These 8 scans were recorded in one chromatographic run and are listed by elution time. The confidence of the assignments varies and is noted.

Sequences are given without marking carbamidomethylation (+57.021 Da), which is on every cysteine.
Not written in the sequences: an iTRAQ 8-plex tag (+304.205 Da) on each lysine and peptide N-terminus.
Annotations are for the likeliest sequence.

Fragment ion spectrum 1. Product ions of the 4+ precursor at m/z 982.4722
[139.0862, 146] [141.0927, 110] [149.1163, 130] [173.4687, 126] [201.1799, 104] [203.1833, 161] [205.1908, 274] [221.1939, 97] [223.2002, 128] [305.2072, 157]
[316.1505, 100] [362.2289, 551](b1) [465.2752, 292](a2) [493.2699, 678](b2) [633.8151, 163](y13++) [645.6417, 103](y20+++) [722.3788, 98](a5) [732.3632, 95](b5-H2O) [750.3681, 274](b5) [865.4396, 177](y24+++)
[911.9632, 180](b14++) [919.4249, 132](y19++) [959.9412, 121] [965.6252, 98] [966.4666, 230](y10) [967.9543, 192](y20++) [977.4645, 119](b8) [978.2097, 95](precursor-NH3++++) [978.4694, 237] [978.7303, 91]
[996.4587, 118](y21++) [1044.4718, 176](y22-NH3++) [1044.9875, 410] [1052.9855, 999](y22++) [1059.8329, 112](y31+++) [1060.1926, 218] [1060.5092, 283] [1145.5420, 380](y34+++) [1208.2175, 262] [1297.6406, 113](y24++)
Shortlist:
* GMP[Oxidation]GSP[Oxidation]GGPGSDGKP[Oxidation]GPP[Oxidation]GSQGESGRP[Oxidation]GP[Oxidation]PGSP[Oxidation]GPR (40%)

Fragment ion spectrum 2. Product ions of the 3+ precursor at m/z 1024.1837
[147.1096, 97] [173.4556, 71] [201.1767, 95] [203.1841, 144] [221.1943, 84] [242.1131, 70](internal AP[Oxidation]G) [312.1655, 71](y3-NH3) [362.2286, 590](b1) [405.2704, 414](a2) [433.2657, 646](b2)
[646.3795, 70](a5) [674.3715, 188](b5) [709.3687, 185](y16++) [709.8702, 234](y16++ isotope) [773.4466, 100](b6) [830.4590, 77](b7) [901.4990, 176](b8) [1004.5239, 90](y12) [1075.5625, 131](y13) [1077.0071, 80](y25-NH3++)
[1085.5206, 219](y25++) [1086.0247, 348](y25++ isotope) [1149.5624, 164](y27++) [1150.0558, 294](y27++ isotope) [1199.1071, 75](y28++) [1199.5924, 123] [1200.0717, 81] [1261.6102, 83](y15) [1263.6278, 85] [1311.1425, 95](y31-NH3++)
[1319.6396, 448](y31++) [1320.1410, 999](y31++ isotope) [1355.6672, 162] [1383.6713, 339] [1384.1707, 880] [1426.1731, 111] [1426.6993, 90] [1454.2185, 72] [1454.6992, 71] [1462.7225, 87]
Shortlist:
* GAP[Oxidation]GAVGAP[Oxidation]GPAGANGDRGEAGPAGPAGPAGPR (35%)

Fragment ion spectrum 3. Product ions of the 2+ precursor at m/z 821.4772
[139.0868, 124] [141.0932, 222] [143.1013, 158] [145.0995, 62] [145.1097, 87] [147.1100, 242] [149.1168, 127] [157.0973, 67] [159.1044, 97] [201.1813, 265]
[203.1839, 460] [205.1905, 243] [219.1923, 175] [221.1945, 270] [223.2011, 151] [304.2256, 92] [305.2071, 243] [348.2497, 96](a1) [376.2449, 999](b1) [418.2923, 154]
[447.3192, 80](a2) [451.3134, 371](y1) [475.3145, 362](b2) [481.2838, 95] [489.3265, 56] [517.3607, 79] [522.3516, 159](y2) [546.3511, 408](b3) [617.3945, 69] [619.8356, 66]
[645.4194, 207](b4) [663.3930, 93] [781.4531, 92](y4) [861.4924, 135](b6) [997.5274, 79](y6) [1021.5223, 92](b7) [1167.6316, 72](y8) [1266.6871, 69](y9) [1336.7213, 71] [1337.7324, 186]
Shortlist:
* AVAVTDCVAK (99%)
Mods: only the fixed ones
Molecular formula: C57[13C]14H124N18[15N]2O21S
Bonds covered: 8 of 9
Order not shown by the fragments: T5-D6

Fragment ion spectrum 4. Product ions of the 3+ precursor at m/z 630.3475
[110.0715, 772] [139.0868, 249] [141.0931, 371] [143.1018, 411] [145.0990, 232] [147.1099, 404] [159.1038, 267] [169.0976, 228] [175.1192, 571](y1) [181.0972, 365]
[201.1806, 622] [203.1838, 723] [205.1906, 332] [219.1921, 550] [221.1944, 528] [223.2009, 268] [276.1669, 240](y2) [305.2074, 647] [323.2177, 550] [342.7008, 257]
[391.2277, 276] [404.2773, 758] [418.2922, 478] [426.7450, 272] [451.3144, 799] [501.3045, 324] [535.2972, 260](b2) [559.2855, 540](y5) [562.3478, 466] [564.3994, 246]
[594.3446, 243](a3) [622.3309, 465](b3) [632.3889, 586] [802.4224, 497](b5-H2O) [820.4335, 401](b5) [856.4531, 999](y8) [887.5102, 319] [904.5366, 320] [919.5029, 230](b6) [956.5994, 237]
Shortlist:
* TESPTVIPTVPGETR as its M+1 isotope (99%)
Mods: only the fixed ones
Molecular formula: C75[13C]7H138N21[15N]O28
Bonds covered: 8 of 14
Order not shown by the fragments: T1-E2, P4-T5, P8-V10, P11-E13

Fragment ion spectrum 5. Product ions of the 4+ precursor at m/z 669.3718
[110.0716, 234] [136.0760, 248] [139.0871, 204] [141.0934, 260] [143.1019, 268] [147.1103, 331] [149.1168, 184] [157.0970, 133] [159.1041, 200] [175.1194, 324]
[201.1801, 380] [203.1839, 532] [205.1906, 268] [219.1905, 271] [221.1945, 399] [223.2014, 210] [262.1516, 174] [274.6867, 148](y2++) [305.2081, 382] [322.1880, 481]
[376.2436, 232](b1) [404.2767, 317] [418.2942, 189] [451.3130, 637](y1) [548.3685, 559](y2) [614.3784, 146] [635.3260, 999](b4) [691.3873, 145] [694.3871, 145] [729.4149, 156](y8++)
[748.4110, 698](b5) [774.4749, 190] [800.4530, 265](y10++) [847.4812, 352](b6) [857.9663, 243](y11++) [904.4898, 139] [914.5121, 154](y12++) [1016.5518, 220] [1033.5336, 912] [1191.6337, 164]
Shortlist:
* AGSDLVLDAAVGGKPEPK with a calcium ion in place of two protons (+37.947 Da); the site is not settled (90%)

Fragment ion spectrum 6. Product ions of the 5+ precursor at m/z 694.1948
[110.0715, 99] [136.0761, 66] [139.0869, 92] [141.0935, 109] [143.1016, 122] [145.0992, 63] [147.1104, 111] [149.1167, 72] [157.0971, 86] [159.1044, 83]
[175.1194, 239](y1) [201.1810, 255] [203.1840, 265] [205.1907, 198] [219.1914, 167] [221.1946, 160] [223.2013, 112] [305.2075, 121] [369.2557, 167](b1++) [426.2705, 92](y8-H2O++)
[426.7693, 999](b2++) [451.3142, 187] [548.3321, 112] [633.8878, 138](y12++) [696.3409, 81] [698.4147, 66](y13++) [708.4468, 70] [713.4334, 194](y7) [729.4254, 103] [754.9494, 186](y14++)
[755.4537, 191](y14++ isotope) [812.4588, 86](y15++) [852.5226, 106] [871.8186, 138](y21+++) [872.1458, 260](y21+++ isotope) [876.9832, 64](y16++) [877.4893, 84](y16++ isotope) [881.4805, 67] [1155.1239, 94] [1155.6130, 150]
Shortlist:
* KDPSEDKEDIEGNLLRPTGVALR as its M+2 isotope (90%)
Mods: only the fixed ones
Molecular formula: C129[13C]21H254N41[15N]3O48
Bonds covered: 9 of 22
Order not shown by the fragments: P3-K7, G12-R16, P17-L22

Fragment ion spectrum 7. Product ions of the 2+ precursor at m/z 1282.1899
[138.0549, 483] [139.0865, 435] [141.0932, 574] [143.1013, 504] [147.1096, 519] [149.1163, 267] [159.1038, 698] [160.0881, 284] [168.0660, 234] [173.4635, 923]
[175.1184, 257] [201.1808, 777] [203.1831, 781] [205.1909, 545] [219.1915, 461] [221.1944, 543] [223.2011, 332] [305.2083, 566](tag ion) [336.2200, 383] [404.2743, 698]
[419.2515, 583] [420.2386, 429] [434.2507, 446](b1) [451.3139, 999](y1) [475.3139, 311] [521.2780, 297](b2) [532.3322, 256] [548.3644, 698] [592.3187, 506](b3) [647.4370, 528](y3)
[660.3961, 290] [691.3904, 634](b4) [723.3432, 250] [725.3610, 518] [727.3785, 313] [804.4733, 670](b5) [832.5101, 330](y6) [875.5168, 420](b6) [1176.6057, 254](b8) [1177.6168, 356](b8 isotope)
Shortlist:
* ESAVLAWDVPENDGGAPVK as its M+1 isotope (98%)
Mods: only the fixed ones
Molecular formula: C100[13C]14H180N28[15N]2O36
Bonds covered: 10 of 18
Order not shown by the fragments: W7-D8, V9-D13, G14-A16, P17-V18

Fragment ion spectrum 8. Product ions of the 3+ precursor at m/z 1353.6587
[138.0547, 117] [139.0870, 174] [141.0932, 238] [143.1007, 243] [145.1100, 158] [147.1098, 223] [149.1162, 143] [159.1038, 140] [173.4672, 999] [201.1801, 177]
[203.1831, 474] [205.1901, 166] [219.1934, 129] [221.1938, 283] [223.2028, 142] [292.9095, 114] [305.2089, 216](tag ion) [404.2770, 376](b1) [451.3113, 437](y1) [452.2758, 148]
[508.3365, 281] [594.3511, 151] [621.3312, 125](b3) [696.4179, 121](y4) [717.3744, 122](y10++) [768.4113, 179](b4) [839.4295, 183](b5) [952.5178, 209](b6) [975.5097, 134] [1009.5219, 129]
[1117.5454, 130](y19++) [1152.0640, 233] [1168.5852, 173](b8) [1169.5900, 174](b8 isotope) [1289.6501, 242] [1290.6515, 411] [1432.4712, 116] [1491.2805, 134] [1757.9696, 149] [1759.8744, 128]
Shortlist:
* VGCFALSEPGN[Deamidated]GSDAGAAATTAQADHDSWVLSGTK as its M+1 isotope (55%)
* VGCFALSEPGNGSDAGAAATTAQADHDSWVLSGTK as its M+2 isotope (30%)

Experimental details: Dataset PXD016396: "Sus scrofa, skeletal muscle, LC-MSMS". Species sampled: Sus scrofa domesticus. Protease used: trypsin. MS/MS on Orbitrap Fusion, fragmentation by HCD.